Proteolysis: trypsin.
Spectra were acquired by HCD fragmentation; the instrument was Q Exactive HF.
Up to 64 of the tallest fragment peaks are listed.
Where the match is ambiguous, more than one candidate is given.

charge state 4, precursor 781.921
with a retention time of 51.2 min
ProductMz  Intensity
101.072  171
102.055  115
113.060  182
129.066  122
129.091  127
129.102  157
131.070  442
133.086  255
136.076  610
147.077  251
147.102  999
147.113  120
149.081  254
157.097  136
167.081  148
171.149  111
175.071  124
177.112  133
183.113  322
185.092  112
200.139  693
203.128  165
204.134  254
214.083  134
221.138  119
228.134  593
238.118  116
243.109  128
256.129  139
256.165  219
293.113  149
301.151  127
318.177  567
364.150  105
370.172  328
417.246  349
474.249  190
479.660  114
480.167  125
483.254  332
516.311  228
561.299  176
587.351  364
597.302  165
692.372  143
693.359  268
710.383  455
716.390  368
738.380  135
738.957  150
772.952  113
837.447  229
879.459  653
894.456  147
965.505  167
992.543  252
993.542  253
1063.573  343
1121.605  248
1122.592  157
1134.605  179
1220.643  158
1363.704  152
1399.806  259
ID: QVPSGQLPSAVGVVVQNTGTAAAIYEAVVNGK (confidence 0.99)
Mods: none | Bonds covered: 19 of 31
Peak assignments: 101.072 -> a1; 102.055 -> imm. E; 129.102 -> y1-H2O; 136.076 -> imm. Y; 147.113 -> y1; 157.097 -> int VG; 167.081 -> int PS-H2O; 185.092 -> int PS; 200.139 -> a2; 204.134 -> y2; 228.134 -> b2; 238.118 -> int PSA-H2O; 243.109 -> int QN; 256.129 -> int PSA; 256.165 -> int VGV; 293.113 -> int YE; 301.151 -> y3-NH3; 318.177 -> y3; 364.150 -> int YEA; 370.172 -> int PSGQ; 417.246 -> y4; 483.254 -> int PSGQL; 516.311 -> y5; 587.351 -> y6; 597.302 -> b6; 692.372 -> b7-H2O; 693.359 -> b7-NH3; 710.383 -> b7; 716.390 -> y7; 879.459 -> y8; 894.456 -> b9; 965.505 -> b10; 992.543 -> y9; 993.542 -> y20-H2O²⁺; 1063.573 -> y10; 1121.605 -> b12; 1134.605 -> y11; 1220.643 -> b13; 1363.704 -> y14